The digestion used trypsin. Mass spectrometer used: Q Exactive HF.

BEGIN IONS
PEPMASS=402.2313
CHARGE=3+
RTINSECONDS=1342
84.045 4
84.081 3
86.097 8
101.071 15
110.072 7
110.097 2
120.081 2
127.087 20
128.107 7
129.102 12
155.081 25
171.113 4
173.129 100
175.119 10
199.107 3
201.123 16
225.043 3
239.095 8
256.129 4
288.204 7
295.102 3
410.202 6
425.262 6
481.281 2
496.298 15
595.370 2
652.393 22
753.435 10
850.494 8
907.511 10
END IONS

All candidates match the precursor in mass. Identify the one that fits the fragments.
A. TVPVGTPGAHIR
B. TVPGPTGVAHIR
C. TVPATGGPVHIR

Choice B (TVPGPTGVAHIR). The counts of b and y ions that match are 6 for A, 10 for B and 5 for C.

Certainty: 0.99
Ions assigned: a2 (173.129) | internal PG (155.081) | y6 (652.393) | internal PG-CO (127.087) | b2 (201.123) | y4 (496.298) | y1 (175.119) | y7 (753.435) | y9 (907.511) | imm. L/I (86.097) | y8 (850.494) | y2 (288.204) | imm. H (110.072) | y3 (425.262) | internal PGPTG (410.202) | internal GPT (256.129) | internal VA (171.113) | internal PT (199.107) | y5 (595.370)